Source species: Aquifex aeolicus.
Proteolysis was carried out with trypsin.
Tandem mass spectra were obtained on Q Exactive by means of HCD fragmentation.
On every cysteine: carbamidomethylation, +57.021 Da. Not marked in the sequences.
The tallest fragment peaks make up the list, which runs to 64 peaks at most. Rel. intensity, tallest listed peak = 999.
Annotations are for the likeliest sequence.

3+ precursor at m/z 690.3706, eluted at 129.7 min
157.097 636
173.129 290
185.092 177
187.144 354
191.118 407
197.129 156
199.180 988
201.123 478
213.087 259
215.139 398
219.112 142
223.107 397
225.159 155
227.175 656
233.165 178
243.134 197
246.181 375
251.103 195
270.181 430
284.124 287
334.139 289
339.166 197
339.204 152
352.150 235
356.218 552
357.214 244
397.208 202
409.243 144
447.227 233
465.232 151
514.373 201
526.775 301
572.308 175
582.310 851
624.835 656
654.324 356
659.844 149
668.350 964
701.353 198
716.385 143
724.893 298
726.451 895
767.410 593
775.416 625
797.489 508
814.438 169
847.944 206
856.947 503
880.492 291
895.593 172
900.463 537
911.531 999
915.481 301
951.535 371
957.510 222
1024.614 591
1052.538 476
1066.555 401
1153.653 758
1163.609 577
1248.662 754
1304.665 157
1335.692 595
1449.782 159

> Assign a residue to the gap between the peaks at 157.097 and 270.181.
Taking the difference yields 113.084, in agreement with leucine or isoleucine (L/I), residue mass 113.084.

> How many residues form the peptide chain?
The peptide has 18 residues.

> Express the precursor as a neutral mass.
Mass (neutral) 2068.090 Da, computed as (m/z − 1.00728) × 3.

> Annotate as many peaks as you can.
y2 +VK = 246.181, y3 +Y = 409.243, y4 +Y = 572.308, y5 +E = 701.353, y6 +I = 814.438, y7 +T = 915.481, y8 +H = 1052.538, y8++ = 526.775, y10 +PV = 1248.662, y10++ = 624.835, y11 +S = 1335.692, y11++ = 668.350, y12++ +I = 724.893, y13++ +T = 775.416, y14++ +Y = 856.947, y15++ +S = 900.463, b2 +GV = 157.097, b3 +L = 270.181, b4 +S = 357.214, y11-NH3++ = 659.844, y14-H2O++ = 847.944, b4-H2O = 339.204, internal SYT-H2O = 334.139, internal SYT = 352.150, internal LSYT = 465.232

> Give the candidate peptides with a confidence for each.
GVLSYTISPVHTIEYYVK
How sure: high
Further peaks fit a co-eluting peptide: LIELNAPDIIIR (2+, m/z 690.42): b2 = 227.175, b3 = 356.218, y4 = 514.373, y6 = 726.451, y7 = 797.489, y8 = 911.531, y9 = 1024.614, y10 = 1153.653